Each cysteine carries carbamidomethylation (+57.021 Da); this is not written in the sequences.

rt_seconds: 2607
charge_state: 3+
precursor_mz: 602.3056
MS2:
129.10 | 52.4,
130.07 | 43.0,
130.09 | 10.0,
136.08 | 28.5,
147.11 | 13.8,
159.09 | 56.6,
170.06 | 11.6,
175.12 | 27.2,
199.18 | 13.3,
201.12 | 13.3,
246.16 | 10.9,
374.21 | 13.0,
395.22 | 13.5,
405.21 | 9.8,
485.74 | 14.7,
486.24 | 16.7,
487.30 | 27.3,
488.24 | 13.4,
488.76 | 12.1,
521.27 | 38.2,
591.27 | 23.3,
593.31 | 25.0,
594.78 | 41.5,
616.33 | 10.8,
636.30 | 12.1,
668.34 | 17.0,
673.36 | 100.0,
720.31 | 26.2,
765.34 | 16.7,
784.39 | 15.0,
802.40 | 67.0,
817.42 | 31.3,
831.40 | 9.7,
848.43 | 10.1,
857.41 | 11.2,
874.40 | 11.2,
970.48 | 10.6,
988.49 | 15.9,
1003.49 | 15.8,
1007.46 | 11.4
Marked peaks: 175.12: y1+ | 246.16: y2+ | 374.21: y3+ | 487.30: y4+ | 616.33: y5+ | 673.36: y6+ | 802.40: y7+ | 988.49: y8+ | 129.10: b2++ | 817.42: b7+ | 1003.49: b8+ | 784.39: y7-H2O+ | 970.48: y8-H2O+ | 485.74: y8-H2O++ | 486.24: y8-NH3++ | 159.09: Imm-W
Sequence: KKTESGWWEGELQAR (0.99)
Matched intensity: 53% | Bond coverage: 9 of 14 | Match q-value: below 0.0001 | Order not fixed by the main ion series: T3-W7

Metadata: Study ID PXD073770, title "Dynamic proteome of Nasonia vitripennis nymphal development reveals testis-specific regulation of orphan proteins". The biological source of the sample is Nasonia vitripennis. Digestion enzyme: trypsin. The data come from Q Exactive HF.